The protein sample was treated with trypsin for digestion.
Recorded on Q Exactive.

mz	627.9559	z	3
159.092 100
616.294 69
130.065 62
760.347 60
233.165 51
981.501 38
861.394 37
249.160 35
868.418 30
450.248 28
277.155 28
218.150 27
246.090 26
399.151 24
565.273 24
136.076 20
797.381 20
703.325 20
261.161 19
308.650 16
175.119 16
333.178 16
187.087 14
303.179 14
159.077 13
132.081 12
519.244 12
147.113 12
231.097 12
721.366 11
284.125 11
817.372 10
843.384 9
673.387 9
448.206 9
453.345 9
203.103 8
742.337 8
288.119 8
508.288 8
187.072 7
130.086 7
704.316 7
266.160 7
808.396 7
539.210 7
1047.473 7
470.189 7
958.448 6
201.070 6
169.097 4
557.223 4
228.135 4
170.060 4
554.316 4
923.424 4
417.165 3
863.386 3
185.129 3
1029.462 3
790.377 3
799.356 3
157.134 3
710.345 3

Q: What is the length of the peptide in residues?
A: 18 residues in total.

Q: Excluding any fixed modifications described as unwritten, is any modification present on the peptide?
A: No, nothing to report.

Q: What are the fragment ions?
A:
159.092	Imm-W
616.294	y6
760.347	y8
233.165	a2
861.394	y9
218.150	y2
399.151	internal PADD
703.325	y7
261.161	b2
308.650	y6++
333.178	y3
159.077	internal SA
519.244	y5
147.113	y1
231.097	internal TE
284.125	internal PAD
817.372	b8-H2O
843.384	y9-H2O
448.206	y4
203.103	internal TE-CO
742.337	y8-H2O
288.119	internal TEG
187.072	internal EG
130.086	y1-NH3
1047.473	y10
470.189	internal PADDA
169.097	internal PA
417.165	internal TEGE
1029.462	y10-H2O

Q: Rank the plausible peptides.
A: LFTEGESAWTGSPADDAK [very strong, 99%]

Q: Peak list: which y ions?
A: y1, y2, y3, y4, y5, y6, y7, y8, y9 and y10.

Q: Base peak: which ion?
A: Assignment for m/z 159.092: Imm-W, i.e. the immonium ion of tryptophan.

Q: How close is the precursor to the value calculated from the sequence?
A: The deviation from the calculated m/z of 627.9549 is +1.6 ppm.